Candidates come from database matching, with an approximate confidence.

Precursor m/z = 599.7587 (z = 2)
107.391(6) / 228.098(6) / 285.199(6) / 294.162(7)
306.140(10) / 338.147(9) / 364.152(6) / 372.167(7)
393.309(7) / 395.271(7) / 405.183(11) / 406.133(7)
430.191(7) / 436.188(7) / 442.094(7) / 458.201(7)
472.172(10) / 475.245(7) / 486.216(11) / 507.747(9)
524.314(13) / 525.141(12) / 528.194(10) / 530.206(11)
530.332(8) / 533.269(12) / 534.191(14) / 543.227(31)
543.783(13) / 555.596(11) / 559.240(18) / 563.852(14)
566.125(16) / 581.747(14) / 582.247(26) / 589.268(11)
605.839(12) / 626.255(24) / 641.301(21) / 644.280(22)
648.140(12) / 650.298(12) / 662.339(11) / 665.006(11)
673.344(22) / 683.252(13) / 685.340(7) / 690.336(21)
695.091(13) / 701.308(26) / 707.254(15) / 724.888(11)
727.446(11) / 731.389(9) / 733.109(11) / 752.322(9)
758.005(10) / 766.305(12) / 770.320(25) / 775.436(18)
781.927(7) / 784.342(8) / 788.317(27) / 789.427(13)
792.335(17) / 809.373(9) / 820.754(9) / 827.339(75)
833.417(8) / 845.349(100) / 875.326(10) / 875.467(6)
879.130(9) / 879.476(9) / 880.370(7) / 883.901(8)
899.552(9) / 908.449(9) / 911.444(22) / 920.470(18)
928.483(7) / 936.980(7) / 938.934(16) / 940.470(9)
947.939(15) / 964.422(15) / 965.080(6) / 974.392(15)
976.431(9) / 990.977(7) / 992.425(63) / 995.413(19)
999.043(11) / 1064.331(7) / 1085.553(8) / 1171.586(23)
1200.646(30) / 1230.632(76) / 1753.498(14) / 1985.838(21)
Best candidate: HSFGGGTGSGFTS - almost certain
Modified residues: none
Intensity explained: 28%
Bonds covered: 9 of 12
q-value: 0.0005
Precursor neutral mass: 1197.503 Da
Order not shown by the fragments: H1-F3, T12-S13
Peak labels: 770.320: y9; 827.339: y10; 372.167: b3; 486.216: b5; 543.227: b6; 644.280: b7; 701.308: b8; 788.317: b9; 845.349: b10; 992.425: b11; 752.322: y9-H2O; 974.392: b11-H2O; 964.422: a11

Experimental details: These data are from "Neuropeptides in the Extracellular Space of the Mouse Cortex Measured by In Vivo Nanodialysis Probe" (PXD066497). Taxonomy: Mus musculus. The peptides went into the measurement without being digested by a protease. Spectrometer: timsTOF Pro.